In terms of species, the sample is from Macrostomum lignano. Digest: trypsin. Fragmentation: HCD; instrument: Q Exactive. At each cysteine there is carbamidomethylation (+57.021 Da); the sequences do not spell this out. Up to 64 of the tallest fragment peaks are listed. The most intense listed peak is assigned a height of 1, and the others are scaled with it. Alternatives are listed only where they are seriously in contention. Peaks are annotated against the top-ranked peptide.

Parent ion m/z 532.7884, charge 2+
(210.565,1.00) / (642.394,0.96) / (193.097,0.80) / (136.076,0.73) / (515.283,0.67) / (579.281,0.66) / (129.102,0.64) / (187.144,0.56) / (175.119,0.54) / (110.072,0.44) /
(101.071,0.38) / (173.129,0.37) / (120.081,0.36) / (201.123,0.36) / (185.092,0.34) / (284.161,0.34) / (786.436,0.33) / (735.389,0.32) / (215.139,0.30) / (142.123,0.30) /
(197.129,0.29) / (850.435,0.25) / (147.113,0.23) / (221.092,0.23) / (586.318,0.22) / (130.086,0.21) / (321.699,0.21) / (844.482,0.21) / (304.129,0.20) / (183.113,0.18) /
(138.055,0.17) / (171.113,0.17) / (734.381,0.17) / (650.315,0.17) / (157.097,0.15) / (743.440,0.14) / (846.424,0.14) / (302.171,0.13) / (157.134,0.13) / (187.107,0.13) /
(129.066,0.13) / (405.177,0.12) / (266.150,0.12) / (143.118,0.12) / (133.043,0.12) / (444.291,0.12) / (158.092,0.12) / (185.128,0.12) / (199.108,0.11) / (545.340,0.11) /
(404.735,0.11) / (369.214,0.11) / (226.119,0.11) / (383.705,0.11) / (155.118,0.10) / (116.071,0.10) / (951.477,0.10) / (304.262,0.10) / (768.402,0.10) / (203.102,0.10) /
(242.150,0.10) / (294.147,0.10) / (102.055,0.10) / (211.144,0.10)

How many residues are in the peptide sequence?
Residues: 10.

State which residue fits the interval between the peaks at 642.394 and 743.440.
For a gap of 101.046, the match is threonine (T), with residue mass 101.048.

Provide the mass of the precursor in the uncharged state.
(m/z − 1.00728) × 2 = 1063.562 Da.

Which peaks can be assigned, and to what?
immonium Y	136.076
y1-17	158.092
y1	175.119
a2	193.097
b2	221.092
a3	294.147
b3-18	304.129
y6^2	321.699
PTVA internal	369.214
b4-18	405.177
y4	444.291
y5	545.340
y6	642.394
y7	743.440
y8	844.482

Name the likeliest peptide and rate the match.
GYTTPTVAVR
Reliability: very high, 99%

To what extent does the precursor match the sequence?
From the calculated m/z, 532.7904, an error of -3.7 ppm follows.

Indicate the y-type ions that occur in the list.
y1, y4, y5, y6, y7 and y8.

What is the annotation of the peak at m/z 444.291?
Assignment for m/z 444.291: y4, i.e. the last 4 residues (VAVR), charge 1+.

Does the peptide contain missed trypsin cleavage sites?
None were missed.